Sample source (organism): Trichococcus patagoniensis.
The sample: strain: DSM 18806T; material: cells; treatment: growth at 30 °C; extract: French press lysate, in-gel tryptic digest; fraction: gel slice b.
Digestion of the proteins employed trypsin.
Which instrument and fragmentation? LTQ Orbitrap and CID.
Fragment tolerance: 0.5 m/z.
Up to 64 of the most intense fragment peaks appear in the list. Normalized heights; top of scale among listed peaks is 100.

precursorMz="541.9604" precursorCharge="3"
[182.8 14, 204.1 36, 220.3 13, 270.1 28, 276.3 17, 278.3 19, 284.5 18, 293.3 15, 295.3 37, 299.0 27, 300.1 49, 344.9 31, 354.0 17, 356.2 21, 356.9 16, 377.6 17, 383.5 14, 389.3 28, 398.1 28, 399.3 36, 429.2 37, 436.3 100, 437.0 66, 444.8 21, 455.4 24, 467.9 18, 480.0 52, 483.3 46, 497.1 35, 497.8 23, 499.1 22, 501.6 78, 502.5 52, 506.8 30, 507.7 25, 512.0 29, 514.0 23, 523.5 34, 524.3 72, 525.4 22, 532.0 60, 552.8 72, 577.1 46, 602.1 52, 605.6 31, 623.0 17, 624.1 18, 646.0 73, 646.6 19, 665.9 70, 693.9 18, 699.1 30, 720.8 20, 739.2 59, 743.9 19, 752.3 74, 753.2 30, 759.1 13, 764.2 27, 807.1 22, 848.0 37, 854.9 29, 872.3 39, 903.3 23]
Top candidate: TDKTEALLSYVQAGK (95%)
Modified residues: none | Share of listed intensity explained: 18% | Bonds covered: 6 of 14 | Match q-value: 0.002 | Source protein: S-adenosylmethionine synthase (metK, A0A2T5IKM0) | Position in protein: 384-398
Assigned peaks: 204.1 is y2+, 344.9 is b3+, 437.0 is b8++, 480.0 is b9++, 739.2 is b14++, 752.3 is y7+, 753.2 is y7+ iso1, 759.1 is b7+, 872.3 is b8+